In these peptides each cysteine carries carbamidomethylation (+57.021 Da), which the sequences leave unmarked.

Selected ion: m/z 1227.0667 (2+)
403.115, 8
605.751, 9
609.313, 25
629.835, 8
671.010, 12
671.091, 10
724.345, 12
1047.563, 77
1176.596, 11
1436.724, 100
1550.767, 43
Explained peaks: 609.313 = y4; 724.345 = y5; 1047.563 = y8; 1176.596 = y9; 1436.724 = y11; 1550.767 = y12
Match: NEQTDDSINPYEPLIDWFTR - 90%
Modified residues: none
Calculated monoisotopic mass: 2452.1183 Da
Error: +0.2 ppm
Share of listed intensity explained: 85%
Bonds covered: 6 of 19
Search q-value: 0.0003
Species: Saccharomyces cerevisiae
Observed mass: 2452.119 Da

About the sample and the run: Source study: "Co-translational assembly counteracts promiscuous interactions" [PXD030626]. The specimen is from Saccharomyces cerevisiae. Sample details: material: affinity pull-down eluate. The proteins underwent trypsin digestion. The experiment used Orbitrap Fusion Lumos as its mass spectrometer. These are deconvoluted peaks, so an ion of higher charge, the precursor included, can appear at its 1+ m/z.